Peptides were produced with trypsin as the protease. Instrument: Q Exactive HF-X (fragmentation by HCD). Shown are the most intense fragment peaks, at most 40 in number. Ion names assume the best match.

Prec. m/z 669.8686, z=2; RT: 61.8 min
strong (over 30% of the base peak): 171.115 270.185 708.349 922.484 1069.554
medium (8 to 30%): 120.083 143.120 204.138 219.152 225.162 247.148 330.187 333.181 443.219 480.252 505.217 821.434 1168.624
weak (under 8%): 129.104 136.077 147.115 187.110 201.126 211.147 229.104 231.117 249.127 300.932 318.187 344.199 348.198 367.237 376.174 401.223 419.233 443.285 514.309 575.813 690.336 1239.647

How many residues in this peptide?
12 residues long.

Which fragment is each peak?
120.083	immonium F
129.104	y1-18
143.120	a2
147.115	y1
171.115	b2
187.110	y2-17
204.138	y2
211.147	int(LP)
219.152	int(VF-28)
229.104	int(PM)
231.117	int(FT-18)
247.148	int(VF)
249.127	int(FT)
270.185	b3
318.187	int(AVF)
330.187	int(VFT-18)
333.181	y3
348.198	int(VFT)
376.174	int(PMF)
419.233	int(AVFT)
480.252	y4
505.217	int(PMFE)
575.813	y10-18^2
690.336	y6-18
708.349	y6
821.434	y7
922.484	y8
1069.554	y9
1168.624	y10

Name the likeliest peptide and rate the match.
VAVFTLPMFEGK
Chance of being right: 0.99
Not ruled out: -

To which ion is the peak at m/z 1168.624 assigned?
m/z 1168.624 is y10: the last 10 residues (VFTLPMFEGK), charge 1+.